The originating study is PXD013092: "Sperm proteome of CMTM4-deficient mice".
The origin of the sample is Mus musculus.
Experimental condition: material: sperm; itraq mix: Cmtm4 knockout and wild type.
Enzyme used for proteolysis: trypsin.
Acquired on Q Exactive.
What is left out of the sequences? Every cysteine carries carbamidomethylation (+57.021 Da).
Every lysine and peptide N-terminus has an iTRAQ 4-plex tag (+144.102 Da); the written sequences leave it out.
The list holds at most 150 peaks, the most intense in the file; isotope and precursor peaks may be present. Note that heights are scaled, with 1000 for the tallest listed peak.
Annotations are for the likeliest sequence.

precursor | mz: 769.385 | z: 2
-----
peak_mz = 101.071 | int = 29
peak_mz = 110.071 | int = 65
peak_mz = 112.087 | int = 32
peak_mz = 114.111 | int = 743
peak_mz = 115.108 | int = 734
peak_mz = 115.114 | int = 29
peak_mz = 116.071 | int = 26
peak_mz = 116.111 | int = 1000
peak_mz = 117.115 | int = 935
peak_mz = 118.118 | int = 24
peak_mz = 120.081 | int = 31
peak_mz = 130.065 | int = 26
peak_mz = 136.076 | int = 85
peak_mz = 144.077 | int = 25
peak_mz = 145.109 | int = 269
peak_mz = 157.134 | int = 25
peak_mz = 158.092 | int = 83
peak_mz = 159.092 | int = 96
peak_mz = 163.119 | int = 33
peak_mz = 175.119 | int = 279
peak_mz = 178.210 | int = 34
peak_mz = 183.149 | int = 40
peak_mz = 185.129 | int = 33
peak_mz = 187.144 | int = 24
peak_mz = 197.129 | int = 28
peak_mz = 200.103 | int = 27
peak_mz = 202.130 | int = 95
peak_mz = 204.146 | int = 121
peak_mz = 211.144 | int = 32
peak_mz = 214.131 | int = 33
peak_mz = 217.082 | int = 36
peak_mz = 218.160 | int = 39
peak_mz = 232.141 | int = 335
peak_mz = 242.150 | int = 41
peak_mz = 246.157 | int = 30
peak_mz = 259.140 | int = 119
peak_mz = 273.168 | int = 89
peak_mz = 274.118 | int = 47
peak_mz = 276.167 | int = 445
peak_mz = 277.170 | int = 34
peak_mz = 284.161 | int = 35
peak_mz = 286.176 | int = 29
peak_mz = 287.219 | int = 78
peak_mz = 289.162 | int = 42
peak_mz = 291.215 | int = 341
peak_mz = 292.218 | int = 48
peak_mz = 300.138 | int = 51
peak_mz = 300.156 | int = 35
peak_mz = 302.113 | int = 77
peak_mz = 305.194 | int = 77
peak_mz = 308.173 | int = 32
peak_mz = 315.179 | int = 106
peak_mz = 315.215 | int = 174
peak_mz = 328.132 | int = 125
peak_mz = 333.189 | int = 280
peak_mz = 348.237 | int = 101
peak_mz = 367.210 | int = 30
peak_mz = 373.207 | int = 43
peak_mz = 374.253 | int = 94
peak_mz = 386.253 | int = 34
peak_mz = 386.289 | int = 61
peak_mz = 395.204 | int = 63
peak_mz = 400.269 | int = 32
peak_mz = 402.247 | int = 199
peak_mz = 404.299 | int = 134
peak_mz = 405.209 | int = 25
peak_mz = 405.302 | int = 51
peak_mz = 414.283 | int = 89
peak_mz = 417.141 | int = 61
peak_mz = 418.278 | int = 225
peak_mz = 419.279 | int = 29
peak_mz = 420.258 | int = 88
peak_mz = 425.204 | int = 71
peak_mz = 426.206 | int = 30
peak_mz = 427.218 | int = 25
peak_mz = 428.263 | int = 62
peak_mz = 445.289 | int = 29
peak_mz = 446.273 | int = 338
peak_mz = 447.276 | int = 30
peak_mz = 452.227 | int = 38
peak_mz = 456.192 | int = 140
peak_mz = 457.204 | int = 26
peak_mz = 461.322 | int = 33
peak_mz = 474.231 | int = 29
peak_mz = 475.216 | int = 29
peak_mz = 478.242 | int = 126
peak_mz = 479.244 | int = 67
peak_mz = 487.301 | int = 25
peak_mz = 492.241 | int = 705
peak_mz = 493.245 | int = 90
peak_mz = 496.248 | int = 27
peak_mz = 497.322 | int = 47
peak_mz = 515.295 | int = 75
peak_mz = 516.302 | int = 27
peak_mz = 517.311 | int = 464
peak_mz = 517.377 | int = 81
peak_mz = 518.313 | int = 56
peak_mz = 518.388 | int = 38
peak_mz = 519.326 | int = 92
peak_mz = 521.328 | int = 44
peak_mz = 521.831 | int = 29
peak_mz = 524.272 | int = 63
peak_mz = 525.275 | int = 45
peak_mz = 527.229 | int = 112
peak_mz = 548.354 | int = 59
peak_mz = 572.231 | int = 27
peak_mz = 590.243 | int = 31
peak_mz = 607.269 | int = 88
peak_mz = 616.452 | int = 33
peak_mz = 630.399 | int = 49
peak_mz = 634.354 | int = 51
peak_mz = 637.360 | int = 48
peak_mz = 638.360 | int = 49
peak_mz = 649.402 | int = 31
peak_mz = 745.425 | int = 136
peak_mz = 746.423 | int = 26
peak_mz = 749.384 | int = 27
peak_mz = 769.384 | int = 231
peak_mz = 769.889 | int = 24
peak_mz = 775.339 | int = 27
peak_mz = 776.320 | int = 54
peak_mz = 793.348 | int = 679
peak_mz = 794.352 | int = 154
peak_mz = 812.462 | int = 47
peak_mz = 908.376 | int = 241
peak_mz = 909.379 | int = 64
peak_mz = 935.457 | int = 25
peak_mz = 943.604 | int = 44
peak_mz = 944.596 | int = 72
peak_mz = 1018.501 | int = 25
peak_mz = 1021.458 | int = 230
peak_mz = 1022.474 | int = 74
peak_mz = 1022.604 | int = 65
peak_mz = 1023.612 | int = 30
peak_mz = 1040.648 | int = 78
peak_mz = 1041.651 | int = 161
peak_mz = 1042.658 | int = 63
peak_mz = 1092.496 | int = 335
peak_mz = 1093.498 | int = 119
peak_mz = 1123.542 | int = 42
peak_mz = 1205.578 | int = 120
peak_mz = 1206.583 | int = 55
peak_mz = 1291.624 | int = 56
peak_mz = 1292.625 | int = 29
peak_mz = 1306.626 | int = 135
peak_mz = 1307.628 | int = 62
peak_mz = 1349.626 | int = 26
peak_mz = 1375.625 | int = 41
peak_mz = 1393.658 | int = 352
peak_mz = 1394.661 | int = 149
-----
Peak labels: imm R-17 (112.087), reporter ion (114.111), reporter ion (115.108), reporter ion (115.114), reporter ion (116.111), reporter ion (117.115), reporter ion iso1 (118.118), whole tag (145.109), int. LA-28 (157.134), y1-17 (158.092), imm W (159.092), y1 (175.119), int. LA (185.129), a1 (204.146), int. SE (217.082), b1 (232.141), y2-17 (259.140), int. DW-28 (274.118), y2 (276.167), y2 iso1 (277.170), int. TLA (286.176), int. AID (300.156), int. DW (302.113), a2 (305.194), b2-18 (315.179), b2 (333.189), y3 (405.209), int. DWD (417.141), a3 (418.278), a3 iso1 (419.279), b3-18 (428.263), b3 (446.273), b3 iso1 (447.276), y4-18 (474.231), y4-17 (475.216), y4 (492.241), y4 iso1 (493.245), b4 (517.311), b4 iso1 (518.313), y5-17 (590.243), y5 (607.269), b5 (630.399), b6 (745.425), b6 iso1 (746.423), precursor(2+) (769.384), precursor(2+) iso1 (769.889), y6-18 (775.339), y6-17 (776.320), y6 (793.348), y6 iso1 (794.352), y7 (908.376), y7 iso1 (909.379), y8 (1021.458), y9 (1092.496), y9 iso1 (1093.498), y10 (1205.578), y10 iso1 (1206.583), y11 (1306.626), y11 iso1 (1307.628)
Peptide candidates:
1. STLAIDWDSETR - 99%
Molecular formula: C63[13C]3H104N17[15N]O24 | Explained intensity: 66% | Bond coverage: 11 of 11 | Protein match: Ubiquitin carboxyl-terminal hydrolase 4 (Usp4, P35123)